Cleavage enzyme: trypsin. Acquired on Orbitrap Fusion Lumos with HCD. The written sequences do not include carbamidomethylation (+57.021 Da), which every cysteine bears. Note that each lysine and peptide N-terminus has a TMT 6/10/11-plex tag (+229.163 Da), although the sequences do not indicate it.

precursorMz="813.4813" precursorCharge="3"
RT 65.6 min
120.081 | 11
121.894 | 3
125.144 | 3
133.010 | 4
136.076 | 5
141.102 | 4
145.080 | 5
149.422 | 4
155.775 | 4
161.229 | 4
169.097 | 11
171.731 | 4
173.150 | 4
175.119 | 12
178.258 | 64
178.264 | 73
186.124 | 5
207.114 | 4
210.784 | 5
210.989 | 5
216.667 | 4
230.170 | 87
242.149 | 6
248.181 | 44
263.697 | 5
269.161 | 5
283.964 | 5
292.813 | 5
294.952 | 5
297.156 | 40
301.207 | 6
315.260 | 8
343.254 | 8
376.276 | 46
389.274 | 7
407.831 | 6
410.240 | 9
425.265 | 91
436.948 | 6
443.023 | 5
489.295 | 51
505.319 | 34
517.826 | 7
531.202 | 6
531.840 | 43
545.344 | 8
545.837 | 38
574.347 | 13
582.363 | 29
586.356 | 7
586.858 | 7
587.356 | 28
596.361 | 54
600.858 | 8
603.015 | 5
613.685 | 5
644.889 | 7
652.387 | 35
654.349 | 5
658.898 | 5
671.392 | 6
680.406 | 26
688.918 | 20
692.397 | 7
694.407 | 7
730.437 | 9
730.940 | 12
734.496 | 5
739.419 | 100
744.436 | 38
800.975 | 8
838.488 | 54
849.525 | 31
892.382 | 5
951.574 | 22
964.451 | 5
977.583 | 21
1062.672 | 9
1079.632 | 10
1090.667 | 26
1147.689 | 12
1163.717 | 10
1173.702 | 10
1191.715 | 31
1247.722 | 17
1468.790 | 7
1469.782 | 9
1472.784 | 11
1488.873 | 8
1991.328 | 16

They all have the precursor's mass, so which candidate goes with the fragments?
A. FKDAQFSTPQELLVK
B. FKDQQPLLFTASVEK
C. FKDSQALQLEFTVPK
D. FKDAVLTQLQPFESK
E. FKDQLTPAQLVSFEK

Selected: E, FKDQLTPAQLVSFEK.

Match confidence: very high, 99%
Peak annotations: 376.276 is y1+ | 505.319 is y2+ | 652.387 is y3+ | 739.419 is y4+ | 838.488 is y5+ | 951.574 is y6+ | 1079.632 is y7+ | 1247.722 is y9+ | 734.496 is b2+ | 849.525 is b3+ | 425.265 is b3++ | 977.583 is b4+ | 489.295 is b4++ | 1090.667 is b5+ | 545.837 is b5++ | 1191.715 is b6+ | 596.361 is b6++ | 644.889 is b7++ | 680.406 is b8++ | 744.436 is b9++ | 800.975 is b10++ | 1173.702 is b6-H2O+ | 587.356 is b6-H2O++ | 1062.672 is a5+ | 1163.717 is a6+ | 141.102 is PA-CO internal | 169.097 is PA internal | 242.149 is QL internal | 297.156 is PAQ internal | 410.240 is PAQL internal | 120.081 is Imm-F | 230.170 is intact tag